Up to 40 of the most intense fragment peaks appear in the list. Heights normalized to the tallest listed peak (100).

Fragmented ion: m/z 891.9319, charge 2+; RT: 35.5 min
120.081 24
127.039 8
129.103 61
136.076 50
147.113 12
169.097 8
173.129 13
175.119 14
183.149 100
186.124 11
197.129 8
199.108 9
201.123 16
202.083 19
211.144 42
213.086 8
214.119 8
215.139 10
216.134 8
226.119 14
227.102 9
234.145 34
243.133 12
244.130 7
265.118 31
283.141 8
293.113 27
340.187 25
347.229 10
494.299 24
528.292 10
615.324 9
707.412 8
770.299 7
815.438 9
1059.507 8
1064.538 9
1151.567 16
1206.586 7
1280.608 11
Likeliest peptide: YEPIESGANDNVFISK
Est. probability: 99%
Formula: C79H119N19O28
Theoretical neutral mass: 1781.8472 Da
Mass error: +1.2 ppm
Intensity explained: 48%
Cleavages seen: 9 of 15
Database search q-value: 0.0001
Source protein: Rab GDP dissociation inhibitor (AA0117_g1274, A0A177DZI0)
Location: 409-424
Precursor neutral mass: 1781.849 Da
Peptide ends: one end was not made by the enzyme
Matched peaks: imm F at 120.081, y1-18 at 129.103, imm Y at 136.076, y1 at 147.113, y2-18 at 216.134, y2 at 234.145, a2 at 265.118, b2 at 293.113, internal EPI at 340.187, y3 at 347.229, y4 at 494.299, y6 at 707.412, y10 at 1064.538, y11 at 1151.567, y12 at 1280.608

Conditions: Conditions of this sample: organism: Alternaria alternata; material: resting conidia. Proteins were cut into peptides with trypsin. Instrument used: Q Exactive.